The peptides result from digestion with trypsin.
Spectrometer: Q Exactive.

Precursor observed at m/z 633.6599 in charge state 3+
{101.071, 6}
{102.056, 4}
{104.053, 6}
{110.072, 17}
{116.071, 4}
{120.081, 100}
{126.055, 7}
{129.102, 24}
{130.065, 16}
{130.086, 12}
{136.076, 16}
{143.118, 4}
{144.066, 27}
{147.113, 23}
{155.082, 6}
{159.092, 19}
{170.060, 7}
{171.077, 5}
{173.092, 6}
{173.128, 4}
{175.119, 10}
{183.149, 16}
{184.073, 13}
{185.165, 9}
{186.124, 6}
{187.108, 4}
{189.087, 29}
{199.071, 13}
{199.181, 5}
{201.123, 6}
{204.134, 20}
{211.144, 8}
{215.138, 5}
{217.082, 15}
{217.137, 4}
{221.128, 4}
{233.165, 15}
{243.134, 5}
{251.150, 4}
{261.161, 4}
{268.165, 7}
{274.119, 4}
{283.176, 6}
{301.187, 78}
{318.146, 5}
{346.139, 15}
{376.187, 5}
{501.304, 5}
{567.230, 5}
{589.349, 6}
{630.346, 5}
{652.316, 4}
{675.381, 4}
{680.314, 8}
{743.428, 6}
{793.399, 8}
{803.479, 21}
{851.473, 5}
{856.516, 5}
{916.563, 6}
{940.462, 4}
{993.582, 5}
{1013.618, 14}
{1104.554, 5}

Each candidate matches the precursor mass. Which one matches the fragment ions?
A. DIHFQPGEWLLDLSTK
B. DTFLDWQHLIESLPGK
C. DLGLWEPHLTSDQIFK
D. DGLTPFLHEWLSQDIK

B fits best. The b and y ions that match come to 1 for A, 9 for B, 3 for C and 1 for D.

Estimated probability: 0.99
Annotated peaks: 101.07 -> Q immonium; 102.06 -> E immonium; 110.07 -> H immonium; 120.08 -> F immonium; 129.10 -> y1-H2O; 130.09 -> y1-NH3; 147.11 -> y1; 155.08 -> int. PG; 159.09 -> W immonium; 173.13 -> int. SL-CO; 183.15 -> int. LP-CO; 186.12 -> y2-H2O; 187.11 -> y2-NH3; 189.09 -> a2; 199.07 -> b2-H2O; 201.12 -> int. SL; 204.13 -> y2; 211.14 -> int. LP; 215.14 -> int. IE-CO; 217.08 -> b2; 233.17 -> int. FL-CO; 243.13 -> int. IE; 251.15 -> int. HL; 261.16 -> int. FL; 268.17 -> int. LPG; 283.18 -> y3-H2O; 301.19 -> y3; 346.14 -> b3-H2O; 376.19 -> int. FLD; 501.30 -> y5; 567.23 -> int. DWQH; 630.35 -> y6; 743.43 -> y7; 856.52 -> y8; 993.58 -> y9